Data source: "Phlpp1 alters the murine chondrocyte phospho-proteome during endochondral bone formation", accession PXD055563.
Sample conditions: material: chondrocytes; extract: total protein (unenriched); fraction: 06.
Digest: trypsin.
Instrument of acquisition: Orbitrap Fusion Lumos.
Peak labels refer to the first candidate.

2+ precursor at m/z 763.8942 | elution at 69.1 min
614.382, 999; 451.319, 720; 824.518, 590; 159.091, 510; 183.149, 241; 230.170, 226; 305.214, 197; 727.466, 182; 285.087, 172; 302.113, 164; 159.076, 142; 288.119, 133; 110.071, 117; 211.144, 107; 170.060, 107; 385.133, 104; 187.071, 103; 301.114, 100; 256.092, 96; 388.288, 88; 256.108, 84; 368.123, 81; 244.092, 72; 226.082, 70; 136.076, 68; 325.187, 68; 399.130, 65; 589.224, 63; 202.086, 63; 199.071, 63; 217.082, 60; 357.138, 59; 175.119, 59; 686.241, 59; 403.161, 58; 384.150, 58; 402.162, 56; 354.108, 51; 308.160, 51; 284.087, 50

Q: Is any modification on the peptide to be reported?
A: Yes. Modification(s): a TMTpro tag on K10.

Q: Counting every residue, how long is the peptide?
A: Its length is 10 residues.

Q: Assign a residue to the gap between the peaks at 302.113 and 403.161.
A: Taking the difference yields 101.048, in agreement with threonine (T), residue mass 101.048.

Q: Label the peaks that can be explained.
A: Imm-Y at 136.076; int. TG at 159.076; Imm-W at 159.091; int. PI-CO at 183.149; int. GE at 187.071; int. DT-H2O at 199.071; int. PI at 211.144; int. DT at 217.082; int. EN-H2O at 226.082; int. EN at 244.092; int. TGE at 288.119; int. GEN at 301.114; b2 at 302.113; cleaved tag at 305.214; int. NPI at 325.187; int. TGEN at 402.162; b3 at 403.161; y1 at 451.319; b5 at 589.224; y2 at 614.382; b6-NH3 at 686.241; y3 at 727.466; y4 at 824.518

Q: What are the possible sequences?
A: WDTGENPIYK(tmtpro) [0.99]

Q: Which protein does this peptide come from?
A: Integrin beta-1 (Itgb1, P09055), residues 775 to 784.

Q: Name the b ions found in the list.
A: b2, b3 and b5.